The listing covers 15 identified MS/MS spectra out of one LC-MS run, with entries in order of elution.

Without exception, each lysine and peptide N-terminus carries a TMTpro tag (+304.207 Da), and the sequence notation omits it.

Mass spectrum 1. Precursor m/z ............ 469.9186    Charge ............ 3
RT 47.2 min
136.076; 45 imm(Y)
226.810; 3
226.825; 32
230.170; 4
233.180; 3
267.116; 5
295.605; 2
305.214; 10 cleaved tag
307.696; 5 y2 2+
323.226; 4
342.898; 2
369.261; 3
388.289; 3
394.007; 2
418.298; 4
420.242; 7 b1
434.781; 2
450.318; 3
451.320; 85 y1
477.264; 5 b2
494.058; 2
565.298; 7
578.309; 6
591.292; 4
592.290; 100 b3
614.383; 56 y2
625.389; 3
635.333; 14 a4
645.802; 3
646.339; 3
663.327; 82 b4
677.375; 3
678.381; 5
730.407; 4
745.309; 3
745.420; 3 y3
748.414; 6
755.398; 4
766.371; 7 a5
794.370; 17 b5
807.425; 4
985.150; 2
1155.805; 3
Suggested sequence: DGDAMYK
Match probability: 0.99
Other contenders: -
Precursor error: -1.5 ppm
Bond coverage: 6 of 6
Protein's organism: Bdellovibrio bacteriovorus
Measured neutral mass: 1406.734 Da

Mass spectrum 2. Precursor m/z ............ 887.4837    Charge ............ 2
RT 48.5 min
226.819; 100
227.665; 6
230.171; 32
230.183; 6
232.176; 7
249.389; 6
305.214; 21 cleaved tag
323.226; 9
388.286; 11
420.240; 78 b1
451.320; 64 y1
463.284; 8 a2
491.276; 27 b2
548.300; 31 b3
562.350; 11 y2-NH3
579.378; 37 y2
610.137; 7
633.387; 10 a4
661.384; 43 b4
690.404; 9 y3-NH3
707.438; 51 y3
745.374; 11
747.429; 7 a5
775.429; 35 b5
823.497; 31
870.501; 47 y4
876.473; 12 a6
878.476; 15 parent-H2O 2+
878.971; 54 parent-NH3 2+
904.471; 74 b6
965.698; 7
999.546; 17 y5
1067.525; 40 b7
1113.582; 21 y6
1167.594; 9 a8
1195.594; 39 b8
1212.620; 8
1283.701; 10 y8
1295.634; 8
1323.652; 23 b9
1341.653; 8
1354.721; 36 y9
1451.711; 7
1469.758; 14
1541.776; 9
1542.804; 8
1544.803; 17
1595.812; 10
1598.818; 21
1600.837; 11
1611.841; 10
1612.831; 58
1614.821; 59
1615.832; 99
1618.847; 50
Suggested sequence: DAGLNEYQQK
Match probability: 0.99
Other contenders: -
Precursor error: -1.4 ppm
Bond coverage: 9 of 9
Protein's organism: Bdellovibrio bacteriovorus
Measured neutral mass: 1772.953 Da

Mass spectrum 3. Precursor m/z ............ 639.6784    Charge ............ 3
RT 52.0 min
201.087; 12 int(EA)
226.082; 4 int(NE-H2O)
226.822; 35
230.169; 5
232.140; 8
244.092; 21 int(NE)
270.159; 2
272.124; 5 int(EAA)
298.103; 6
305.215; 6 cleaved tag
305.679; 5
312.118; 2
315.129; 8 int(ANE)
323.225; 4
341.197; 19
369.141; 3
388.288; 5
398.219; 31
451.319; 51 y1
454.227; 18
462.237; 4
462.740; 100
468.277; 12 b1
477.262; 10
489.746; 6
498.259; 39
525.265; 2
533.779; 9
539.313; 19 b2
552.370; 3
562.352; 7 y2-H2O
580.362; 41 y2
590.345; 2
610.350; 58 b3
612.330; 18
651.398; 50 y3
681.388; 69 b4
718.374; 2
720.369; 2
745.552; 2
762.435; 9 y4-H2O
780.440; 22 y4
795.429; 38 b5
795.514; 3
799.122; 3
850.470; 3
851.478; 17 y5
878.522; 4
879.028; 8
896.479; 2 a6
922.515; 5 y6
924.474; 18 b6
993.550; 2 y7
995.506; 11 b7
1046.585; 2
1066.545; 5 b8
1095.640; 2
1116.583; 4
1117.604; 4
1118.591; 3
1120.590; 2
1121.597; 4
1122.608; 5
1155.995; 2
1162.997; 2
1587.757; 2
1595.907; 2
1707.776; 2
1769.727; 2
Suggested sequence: YAAANEAAAEAEK
Match probability: 0.99
Other contenders: -
Precursor error: -0.1 ppm
Bond coverage: 12 of 12
Protein's organism: Bdellovibrio bacteriovorus
Measured neutral mass: 1916.013 Da

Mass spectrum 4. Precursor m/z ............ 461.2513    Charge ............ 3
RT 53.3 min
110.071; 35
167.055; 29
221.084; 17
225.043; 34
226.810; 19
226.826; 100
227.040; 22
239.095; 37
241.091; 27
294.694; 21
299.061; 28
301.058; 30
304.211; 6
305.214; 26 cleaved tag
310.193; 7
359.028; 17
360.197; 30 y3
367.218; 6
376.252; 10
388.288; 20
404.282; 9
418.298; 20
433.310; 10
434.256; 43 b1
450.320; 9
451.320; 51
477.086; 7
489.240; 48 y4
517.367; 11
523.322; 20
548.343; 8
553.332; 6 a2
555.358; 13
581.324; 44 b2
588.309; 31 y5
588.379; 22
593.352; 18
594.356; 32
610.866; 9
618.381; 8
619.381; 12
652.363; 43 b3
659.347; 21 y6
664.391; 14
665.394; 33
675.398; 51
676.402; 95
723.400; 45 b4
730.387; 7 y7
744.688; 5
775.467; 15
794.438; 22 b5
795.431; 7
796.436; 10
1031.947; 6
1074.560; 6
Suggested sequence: EFAAAVEGQR
Match probability: 0.99
Other contenders: -
Precursor error: -0.1 ppm
Bond coverage: 7 of 9
Protein's organism: Bdellovibrio bacteriovorus
Measured neutral mass: 1380.732 Da

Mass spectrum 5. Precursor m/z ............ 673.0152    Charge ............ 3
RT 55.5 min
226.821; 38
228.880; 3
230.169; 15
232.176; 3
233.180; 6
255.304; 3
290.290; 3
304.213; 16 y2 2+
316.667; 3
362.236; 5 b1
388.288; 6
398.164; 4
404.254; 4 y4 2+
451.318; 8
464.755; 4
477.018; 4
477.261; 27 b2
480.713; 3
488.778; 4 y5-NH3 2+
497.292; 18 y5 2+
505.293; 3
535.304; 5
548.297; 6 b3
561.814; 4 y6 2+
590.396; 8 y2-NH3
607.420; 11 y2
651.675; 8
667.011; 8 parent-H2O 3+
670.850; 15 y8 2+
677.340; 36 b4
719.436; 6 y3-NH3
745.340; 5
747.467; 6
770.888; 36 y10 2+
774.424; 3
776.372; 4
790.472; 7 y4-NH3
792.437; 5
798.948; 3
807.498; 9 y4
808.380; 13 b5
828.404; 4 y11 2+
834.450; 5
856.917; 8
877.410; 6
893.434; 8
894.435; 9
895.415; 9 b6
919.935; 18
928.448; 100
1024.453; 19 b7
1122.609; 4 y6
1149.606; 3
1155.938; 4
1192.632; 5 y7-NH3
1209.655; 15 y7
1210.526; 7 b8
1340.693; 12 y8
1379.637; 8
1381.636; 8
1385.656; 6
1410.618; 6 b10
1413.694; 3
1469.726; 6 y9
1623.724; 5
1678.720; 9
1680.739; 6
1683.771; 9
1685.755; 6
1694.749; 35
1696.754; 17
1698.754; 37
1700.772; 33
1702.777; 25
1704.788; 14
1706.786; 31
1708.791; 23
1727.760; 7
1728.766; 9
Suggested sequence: GDAEMSEWAEKR
Match probability: 0.99
Other contenders: -
Precursor error: +0.3 ppm
Bond coverage: 9 of 11
Protein's organism: Bdellovibrio bacteriovorus
Measured neutral mass: 2016.024 Da

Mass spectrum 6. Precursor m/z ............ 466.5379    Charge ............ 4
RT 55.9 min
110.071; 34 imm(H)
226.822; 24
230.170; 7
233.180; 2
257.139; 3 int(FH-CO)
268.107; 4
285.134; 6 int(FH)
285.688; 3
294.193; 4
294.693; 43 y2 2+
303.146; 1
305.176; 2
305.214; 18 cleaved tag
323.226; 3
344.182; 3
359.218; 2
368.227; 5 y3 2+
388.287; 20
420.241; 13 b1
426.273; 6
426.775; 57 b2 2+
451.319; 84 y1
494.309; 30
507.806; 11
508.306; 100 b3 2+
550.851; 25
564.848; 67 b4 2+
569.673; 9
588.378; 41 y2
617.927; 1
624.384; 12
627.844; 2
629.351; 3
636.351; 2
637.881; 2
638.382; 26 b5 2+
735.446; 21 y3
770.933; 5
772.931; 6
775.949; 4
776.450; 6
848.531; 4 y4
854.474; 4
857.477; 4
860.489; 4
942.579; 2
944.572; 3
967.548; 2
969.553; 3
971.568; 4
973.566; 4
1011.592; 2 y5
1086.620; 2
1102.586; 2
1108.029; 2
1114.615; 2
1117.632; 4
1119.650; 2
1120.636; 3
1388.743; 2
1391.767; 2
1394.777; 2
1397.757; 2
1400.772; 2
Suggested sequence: DKYIFHK
Match probability: 0.99
Other contenders: -
Precursor error: -0.6 ppm
Bond coverage: 6 of 6
Protein's organism: Bdellovibrio bacteriovorus
Measured neutral mass: 1862.122 Da

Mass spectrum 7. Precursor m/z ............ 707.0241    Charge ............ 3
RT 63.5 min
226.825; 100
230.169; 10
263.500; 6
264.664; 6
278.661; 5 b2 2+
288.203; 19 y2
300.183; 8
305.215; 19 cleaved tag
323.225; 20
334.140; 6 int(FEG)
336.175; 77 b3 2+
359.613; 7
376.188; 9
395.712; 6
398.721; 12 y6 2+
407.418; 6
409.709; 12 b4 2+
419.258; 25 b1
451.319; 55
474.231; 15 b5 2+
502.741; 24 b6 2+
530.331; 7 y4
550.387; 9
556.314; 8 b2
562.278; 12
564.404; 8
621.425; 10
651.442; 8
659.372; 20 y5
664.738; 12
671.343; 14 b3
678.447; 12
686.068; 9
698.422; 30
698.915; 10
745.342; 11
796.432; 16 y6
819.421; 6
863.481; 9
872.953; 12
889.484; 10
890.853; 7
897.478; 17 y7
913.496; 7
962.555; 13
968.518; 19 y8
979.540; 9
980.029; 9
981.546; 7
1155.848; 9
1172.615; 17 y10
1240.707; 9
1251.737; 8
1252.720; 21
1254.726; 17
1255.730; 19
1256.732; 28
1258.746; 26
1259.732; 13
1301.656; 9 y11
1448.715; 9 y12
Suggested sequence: NHDFEGFATHELEIR
Match probability: 0.99
Other contenders: -
Precursor error: +2.3 ppm
Bond coverage: 12 of 14
Protein's organism: Bdellovibrio bacteriovorus
Measured neutral mass: 2118.050 Da

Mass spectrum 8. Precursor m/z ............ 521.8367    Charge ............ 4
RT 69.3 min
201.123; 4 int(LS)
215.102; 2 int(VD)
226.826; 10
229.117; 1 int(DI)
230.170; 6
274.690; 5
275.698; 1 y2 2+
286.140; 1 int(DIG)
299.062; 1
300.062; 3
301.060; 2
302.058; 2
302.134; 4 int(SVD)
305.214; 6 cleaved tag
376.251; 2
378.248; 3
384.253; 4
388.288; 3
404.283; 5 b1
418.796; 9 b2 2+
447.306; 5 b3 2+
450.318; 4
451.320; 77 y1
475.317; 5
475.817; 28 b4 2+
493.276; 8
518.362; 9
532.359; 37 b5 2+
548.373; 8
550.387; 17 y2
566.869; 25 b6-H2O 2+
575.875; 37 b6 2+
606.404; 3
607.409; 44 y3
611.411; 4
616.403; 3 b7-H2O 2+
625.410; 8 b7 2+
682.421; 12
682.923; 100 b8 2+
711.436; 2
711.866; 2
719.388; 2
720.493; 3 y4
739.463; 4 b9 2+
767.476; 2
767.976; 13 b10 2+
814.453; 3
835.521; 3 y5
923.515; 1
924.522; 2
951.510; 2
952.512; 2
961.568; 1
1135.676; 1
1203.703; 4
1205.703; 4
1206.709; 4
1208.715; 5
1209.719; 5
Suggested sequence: VKGGLSVDIGVK
Match probability: 0.99
Other contenders: -
Precursor error: -0.5 ppm
Bond coverage: 11 of 11
Protein's organism: Bdellovibrio bacteriovorus
Measured neutral mass: 2083.318 Da

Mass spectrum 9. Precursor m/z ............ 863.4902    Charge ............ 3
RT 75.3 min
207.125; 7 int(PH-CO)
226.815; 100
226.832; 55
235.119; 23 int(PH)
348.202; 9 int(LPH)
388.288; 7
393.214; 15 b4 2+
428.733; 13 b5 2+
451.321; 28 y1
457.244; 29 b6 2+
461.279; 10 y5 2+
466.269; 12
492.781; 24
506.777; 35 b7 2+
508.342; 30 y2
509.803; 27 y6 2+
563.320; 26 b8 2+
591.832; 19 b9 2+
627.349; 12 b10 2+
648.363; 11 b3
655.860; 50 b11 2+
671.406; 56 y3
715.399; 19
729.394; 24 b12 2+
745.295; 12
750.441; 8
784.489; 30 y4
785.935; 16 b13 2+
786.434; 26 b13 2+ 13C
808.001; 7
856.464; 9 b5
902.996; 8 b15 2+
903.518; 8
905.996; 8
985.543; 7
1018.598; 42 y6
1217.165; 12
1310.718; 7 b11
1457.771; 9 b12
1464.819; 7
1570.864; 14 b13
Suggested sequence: TQNHAGVIGAGFLPHLYGK
Match probability: 0.99
Other contenders: -
Precursor error: -1.3 ppm
Bond coverage: 16 of 18
Protein's organism: Bdellovibrio bacteriovorus
Measured neutral mass: 2587.449 Da

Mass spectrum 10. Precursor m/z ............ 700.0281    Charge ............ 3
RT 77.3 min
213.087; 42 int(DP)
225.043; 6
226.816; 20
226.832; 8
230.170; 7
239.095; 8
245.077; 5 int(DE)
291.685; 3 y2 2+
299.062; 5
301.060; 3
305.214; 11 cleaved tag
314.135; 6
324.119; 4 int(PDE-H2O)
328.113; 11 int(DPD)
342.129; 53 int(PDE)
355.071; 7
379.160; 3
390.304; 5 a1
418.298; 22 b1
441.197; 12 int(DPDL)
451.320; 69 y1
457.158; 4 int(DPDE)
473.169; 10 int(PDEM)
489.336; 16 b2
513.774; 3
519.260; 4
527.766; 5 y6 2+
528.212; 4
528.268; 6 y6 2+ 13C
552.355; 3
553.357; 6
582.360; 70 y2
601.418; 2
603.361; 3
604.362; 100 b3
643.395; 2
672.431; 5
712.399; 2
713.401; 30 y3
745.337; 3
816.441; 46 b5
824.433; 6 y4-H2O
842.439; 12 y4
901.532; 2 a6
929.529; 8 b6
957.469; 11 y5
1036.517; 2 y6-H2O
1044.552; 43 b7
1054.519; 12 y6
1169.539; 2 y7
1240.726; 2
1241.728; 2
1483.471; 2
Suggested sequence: LADPDLDPDEMMK
Match probability: 0.99
Other contenders: -
Precursor error: +0.3 ppm
Bond coverage: 11 of 12
Protein's organism: Bdellovibrio bacteriovorus
Measured neutral mass: 2097.062 Da

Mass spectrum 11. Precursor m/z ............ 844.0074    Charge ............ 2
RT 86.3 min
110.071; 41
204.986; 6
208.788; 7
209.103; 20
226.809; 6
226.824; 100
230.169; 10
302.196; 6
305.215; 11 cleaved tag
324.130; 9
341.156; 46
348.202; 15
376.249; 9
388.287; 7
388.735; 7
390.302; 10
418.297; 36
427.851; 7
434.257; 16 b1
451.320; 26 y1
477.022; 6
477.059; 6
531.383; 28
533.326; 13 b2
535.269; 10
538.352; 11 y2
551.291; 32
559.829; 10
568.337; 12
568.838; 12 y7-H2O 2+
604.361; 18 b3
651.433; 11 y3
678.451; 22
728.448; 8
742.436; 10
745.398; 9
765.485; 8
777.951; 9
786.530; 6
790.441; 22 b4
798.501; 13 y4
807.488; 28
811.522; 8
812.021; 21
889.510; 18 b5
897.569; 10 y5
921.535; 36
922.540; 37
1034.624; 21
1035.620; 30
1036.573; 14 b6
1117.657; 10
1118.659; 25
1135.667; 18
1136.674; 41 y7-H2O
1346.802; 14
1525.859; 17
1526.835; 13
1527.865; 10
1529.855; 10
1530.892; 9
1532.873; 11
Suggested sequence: EVAWVFISK
Match probability: 0.99
Other contenders: -
Precursor error: +0.0 ppm
Bond coverage: 8 of 8
Protein's organism: Bdellovibrio bacteriovorus
Measured neutral mass: 1686.000 Da

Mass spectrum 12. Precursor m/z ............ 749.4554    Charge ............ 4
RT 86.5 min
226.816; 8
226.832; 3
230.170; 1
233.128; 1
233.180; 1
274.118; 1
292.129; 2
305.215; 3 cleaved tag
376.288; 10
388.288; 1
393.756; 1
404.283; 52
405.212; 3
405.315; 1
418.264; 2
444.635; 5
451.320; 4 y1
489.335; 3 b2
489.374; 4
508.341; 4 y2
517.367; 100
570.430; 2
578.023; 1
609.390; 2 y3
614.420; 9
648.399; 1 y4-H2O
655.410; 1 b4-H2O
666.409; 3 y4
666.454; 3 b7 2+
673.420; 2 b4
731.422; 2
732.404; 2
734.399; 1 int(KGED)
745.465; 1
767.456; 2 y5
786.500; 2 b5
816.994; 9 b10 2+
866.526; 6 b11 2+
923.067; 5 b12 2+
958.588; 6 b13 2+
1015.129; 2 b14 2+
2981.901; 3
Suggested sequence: AIPSILKGEDVLAIAQTGTGK
Match probability: 0.99
Other contenders: -
Precursor error: -0.7 ppm
Bond coverage: 14 of 20
Measured neutral mass: 2993.792 Da

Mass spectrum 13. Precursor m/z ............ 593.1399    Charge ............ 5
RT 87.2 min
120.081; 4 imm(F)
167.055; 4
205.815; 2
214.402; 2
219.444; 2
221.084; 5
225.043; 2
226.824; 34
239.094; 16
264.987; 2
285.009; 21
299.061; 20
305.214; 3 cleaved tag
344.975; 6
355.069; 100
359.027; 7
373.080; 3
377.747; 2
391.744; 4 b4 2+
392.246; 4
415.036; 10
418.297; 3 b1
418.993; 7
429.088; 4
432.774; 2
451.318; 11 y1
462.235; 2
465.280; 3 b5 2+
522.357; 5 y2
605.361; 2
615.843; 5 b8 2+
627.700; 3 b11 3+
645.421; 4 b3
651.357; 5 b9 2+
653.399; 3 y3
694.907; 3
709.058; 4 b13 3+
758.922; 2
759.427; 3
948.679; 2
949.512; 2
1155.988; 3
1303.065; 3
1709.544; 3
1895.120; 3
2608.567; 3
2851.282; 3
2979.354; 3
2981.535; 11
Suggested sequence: ILNHFVSDAFKDELAMAK
Match probability: 0.90
Other contenders: -
Precursor error: +0.5 ppm
Bond coverage: 11 of 17
Protein's organism: Bdellovibrio bacteriovorus
Measured neutral mass: 2960.663 Da

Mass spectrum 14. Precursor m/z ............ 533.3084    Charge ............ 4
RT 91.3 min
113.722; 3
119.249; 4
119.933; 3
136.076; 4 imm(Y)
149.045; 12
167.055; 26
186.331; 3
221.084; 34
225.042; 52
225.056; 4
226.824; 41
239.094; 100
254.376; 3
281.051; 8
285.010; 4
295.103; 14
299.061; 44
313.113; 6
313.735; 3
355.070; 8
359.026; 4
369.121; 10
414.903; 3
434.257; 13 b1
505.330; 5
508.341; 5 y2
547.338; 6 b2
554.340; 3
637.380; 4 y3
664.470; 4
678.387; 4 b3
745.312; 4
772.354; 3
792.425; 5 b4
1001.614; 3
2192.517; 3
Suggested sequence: EIMNYIGALALEGK
Match probability: 0.90
Other contenders: -
Precursor error: -0.3 ppm
Bond coverage: 6 of 13
Protein's organism: Bdellovibrio bacteriovorus
Measured neutral mass: 2129.204 Da

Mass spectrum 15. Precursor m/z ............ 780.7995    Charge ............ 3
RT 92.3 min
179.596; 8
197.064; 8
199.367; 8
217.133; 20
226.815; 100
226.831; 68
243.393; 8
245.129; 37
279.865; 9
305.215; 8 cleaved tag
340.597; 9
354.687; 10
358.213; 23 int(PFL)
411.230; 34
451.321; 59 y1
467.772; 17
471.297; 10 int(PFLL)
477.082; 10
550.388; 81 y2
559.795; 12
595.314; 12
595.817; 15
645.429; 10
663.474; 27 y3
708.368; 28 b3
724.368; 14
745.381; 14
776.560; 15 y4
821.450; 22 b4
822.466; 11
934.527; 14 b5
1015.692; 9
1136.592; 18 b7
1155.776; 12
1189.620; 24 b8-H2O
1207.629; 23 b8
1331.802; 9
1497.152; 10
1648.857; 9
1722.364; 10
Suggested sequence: M(ox)QQILDSAPFLLIVK
Match probability: 0.99
Other contenders: -
Precursor error: -0.7 ppm
Bond coverage: 9 of 14
Protein's organism: Bdellovibrio bacteriovorus
Measured neutral mass: 2339.377 Da

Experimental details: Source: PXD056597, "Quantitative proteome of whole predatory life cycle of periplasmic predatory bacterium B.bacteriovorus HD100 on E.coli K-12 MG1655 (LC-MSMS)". Derived from Bdellovibrio bacteriovorus HD100. Sample conditions: strain: HD100 and K-12 MG1655; material: cell pellet; genotype: wild type; medium: Ca/HEPES buffer. The protease used was trypsin. Which instrument? Orbitrap Fusion Lumos.